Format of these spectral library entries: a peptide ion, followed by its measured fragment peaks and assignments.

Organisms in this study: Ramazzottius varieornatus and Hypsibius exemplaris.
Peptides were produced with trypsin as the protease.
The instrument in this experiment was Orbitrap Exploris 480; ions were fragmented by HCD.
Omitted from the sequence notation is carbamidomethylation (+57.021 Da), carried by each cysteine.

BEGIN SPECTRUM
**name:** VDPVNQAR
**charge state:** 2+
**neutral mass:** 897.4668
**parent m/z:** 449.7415
n|ProductMz|I|Annotation
1|342.693|999|y6++
2|684.379|865|y6
3|488.258|764|y4
4|169.134|423|int PV-CO
5|587.327|393|y5
6|187.108|270|a2
7|215.103|240|b2
8|197.129|157|int PV
9|169.097|149|
10|799.406|80|y7
11|175.119|64|y1
12|334.181|62|y6-NH3++
13|374.216|61|y3
14|400.206|46|y7++
15|246.156|44|y2
16|471.232|42|y4-NH3
17|667.349|42|y6-NH3
18|312.154|37|b3
19|143.118|29|
20|185.092|29|int DP-CO
21|499.227|26|
22|311.171|24|int PVN
23|213.087|22|int DP
24|173.129|22|
25|570.299|18|y5-NH3
26|598.296|18|
27|243.108|16|int NQ
28|391.693|15|y7-NH3++
29|382.687|14|
30|439.230|13|int PVNQ
31|129.103|12|
32|510.265|12|int PVNQA
33|343.141|12|
34|158.093|12|y1-NH3
35|155.119|11|
36|668.344|10|
END SPECTRUM
Confidence: 0.99

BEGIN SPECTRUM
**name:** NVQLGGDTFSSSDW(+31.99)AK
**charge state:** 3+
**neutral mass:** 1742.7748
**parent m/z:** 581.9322
n|ProductMz|I|Annotation
1|812.344|999|y7
2|186.124|727|a2
3|725.308|507|y6
4|638.276|430|y5
5|342.177|327|b3
6|214.119|249|b2
7|551.241|203|y4
8|272.176|176|
9|959.419|171|y8
10|436.217|135|y3
11|455.261|123|b4
12|785.378|123|b8
13|419.192|117|y3-NH3
14|862.416|103|
15|313.116|98|
16|794.336|89|y7-H2O
17|175.072|85|int SS
18|767.367|84|b8-H2O
19|331.124|81|int GGDT
20|776.322|80|
21|221.129|80|
22|230.078|78|int GGD
23|228.135|70|int VQ
24|197.128|68|
25|214.156|66|int QL-CO
26|941.412|65|y8-H2O
27|554.259|64|
28|242.151|63|int QL
29|725.158|60|
30|225.124|58|
31|421.136|57|int SDW(+31.99)
32|159.092|57|imm. W
33|749.335|57|
34|218.151|55|y2
35|174.055|55|
36|747.837|55|
37|207.114|52|int FS-CO
38|471.215|50|
39|620.275|48|y5-H2O
40|707.294|48|y6-H2O
41|1289.538|48|y12
42|202.050|47|
43|684.327|46|b7
44|689.289|45|
45|235.107|45|int FS
46|555.242|43|
47|750.329|43|
48|453.208|42|
49|169.097|39|
50|249.126|39|
51|572.271|38|
52|343.172|37|
53|249.161|37|
54|231.148|37|
55|702.353|37|
56|181.345|37|
57|508.173|36|
58|975.476|35|
59|224.140|35|
60|377.127|35|
61|496.658|34|
62|331.559|34|
63|690.275|33|
64|345.153|32|
END SPECTRUM
Confidence: 0.90